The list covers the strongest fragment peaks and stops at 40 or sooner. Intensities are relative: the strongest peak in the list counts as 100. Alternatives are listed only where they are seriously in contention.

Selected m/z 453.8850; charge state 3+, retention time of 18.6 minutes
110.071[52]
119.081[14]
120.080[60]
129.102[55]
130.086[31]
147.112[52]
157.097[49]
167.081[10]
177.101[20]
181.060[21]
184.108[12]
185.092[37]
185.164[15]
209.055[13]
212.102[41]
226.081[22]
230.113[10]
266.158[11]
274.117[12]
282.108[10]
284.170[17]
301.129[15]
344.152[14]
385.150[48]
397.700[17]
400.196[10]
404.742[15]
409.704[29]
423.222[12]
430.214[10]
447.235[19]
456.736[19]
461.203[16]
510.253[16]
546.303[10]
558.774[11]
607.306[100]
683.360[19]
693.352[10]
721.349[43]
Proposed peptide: ENGFTQHVYHK 0.99
Modified residues: none
Explained intensity: 42%
Protein: La-related protein 1 (LARP1, Q6PKG0)
Residues: 882-892
Observed mass: 1358.633 Da
Residues whose order the peaks leave open: E1-N2, G3-F4, T5-Q6
Fragment assignments:
110.071[52] "immonium H"
119.081[14] "unassigned"
120.080[60] "immonium F"
129.102[55] "y1-18"
130.086[31] "y1-17"
147.112[52] "y1"
157.097[49] "unassigned"
167.081[10] "unassigned"
177.101[20] "unassigned"
181.060[21] "unassigned"
184.108[12] "unassigned"
185.092[37] "unassigned"
185.164[15] "unassigned"
209.055[13] "unassigned"
212.102[41] "unassigned"
226.081[22] "b2-18"
230.113[10] "unassigned"
266.158[11] "y2-18"
274.117[12] "unassigned"
282.108[10] "unassigned"
284.170[17] "y2"
301.129[15] "unassigned"
344.152[14] "unassigned"
385.150[48] "unassigned"
397.700[17] "y6-17^2"
400.196[10] "internal-HVY"
404.742[15] "unassigned"
409.704[29] "unassigned"
423.222[12] "unassigned"
430.214[10] "y3-17"
447.235[19] "y3"
456.736[19] "y7^2"
461.203[16] "unassigned"
510.253[16] "unassigned"
546.303[10] "y4"
558.774[11] "y9^2"
607.306[100] "unassigned"
683.360[19] "y5"
693.352[10] "unassigned"
721.349[43] "unassigned"
Further peaks fit a co-eluting peptide: SPNPSFEK (2+, m/z 453.22): b2 = 185.092; y3 = 423.222; y4 = 510.253; y5 = 607.306; y6 = 721.349

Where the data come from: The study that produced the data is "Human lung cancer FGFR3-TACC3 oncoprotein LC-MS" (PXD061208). Derived from Homo sapiens. Experimental condition: strain: A549; material: cell lysate immunoprecipitate; genotype: FGFR3 overexpression; extract: anti-FLAG immunoprecipitation. Digested with trypsin. For these measurements the instrument was Orbitrap Exploris 480 and fragmentation was done by HCD.